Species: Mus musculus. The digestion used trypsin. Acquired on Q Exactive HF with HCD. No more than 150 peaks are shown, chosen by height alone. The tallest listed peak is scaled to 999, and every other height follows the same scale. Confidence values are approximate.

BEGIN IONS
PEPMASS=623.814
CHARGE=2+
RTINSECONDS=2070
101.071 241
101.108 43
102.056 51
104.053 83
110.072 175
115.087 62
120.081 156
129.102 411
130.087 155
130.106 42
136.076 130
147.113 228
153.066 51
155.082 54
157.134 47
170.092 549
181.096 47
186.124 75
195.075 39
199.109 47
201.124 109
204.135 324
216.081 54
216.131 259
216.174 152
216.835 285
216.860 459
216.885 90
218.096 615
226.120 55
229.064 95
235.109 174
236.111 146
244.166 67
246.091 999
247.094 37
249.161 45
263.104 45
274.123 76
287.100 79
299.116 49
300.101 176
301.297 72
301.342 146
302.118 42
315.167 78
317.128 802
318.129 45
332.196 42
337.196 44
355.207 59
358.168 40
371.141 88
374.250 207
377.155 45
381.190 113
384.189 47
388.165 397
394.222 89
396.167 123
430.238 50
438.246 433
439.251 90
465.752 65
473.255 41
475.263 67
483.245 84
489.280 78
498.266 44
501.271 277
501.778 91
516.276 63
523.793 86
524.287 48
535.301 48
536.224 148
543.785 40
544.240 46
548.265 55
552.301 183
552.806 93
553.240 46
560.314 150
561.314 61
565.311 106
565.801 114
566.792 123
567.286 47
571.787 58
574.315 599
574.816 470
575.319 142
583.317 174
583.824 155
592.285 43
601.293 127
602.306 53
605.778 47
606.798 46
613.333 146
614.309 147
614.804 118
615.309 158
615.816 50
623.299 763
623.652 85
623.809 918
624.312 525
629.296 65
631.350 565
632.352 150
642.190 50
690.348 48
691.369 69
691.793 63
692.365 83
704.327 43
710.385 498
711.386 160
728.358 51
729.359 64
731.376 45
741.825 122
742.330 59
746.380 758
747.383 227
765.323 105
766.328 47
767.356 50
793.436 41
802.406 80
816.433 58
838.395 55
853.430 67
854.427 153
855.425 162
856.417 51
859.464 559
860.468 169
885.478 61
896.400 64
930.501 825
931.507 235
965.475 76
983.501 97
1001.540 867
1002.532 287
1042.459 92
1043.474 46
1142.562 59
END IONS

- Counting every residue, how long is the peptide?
  Residues: 12.

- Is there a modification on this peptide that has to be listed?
  No, none.

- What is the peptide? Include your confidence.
  1. NMAALDAADRAK 99%

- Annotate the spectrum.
  immonium K 101.108
immonium M 104.053
y1-H2O 129.102
y1-NH3 130.087
y1-H2O 13C 130.106
y1 147.113
y2-NH3 201.124
a2 218.096
b2-NH3 229.064
b2 246.091
b2 13C 247.094
internal MAA 274.123
b3-H2O 299.116
b3-NH3 300.101
b3 317.128
b3 13C 318.129
b4-NH3 371.141
y3 374.250
b4 388.165
y8^2 430.238
y9^2 465.752
y4 489.280
y10^2 501.271
y5 560.314
y5 13C 561.314
y11^2 566.792
y6 631.350
y6 13C 632.352
y7-NH3 729.359
y7 746.380
y7 13C 747.383
y8 859.464
y8 13C 860.468
y9 930.501
y9 13C 931.507
y10 1001.540

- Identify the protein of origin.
  CDP-diacylglycerol--inositol 3-phosphatidyltransferase (Cdipt, Q8VDP6), residues 200 to 211.

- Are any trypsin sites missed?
  Yes, 1; the enzyme did not cut after R10.

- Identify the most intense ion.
  Peak at m/z 246.091, assigned b2: the first 2 residues (NM), charge 1+.

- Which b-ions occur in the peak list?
  b2, b3 and b4.